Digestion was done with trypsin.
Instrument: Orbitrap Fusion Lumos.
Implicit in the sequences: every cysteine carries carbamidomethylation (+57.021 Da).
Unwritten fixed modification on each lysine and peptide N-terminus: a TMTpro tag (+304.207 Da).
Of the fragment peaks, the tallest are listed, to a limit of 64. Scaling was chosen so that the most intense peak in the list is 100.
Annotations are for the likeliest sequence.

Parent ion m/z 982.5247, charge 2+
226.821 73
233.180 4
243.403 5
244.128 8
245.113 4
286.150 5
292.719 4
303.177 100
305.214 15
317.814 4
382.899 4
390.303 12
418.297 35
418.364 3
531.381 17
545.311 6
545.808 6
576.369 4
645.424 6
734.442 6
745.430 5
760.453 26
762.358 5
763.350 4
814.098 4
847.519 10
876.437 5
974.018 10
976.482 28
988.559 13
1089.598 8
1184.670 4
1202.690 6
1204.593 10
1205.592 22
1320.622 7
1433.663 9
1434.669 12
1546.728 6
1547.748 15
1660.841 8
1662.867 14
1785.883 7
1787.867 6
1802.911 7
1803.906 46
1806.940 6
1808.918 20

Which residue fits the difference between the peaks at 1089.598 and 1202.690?
The spacing of 113.092 matches leucine or isoleucine (L/I), whose residue mass is 113.084.

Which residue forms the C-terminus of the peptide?
R (arginine).

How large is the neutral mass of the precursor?
Mass (neutral) 1963.035 Da, computed as (m/z − 1.00728) × 2.

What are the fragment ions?
286.150 = y2-NH3; 303.177 = y2; 305.214 = intact tag; 390.303 = a1; 418.297 = b1; 531.381 = b2; 645.424 = b3; 760.453 = b4; 762.358 = y6; 976.482 = y8; 988.559 = b6; 1089.598 = b7; 1202.690 = b8; 1204.593 = y10; 1433.663 = y12; 1434.669 = y12 M+1

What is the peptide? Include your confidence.
LLNDLDTLSWADQR 99%

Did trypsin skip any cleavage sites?
There are none.

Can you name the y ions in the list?
y2, y6, y8, y10 and y12.

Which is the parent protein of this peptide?
Enoyl-CoA hydratase/isomerase family protein (Bd3579, Q6MHG6), residues 212 to 225.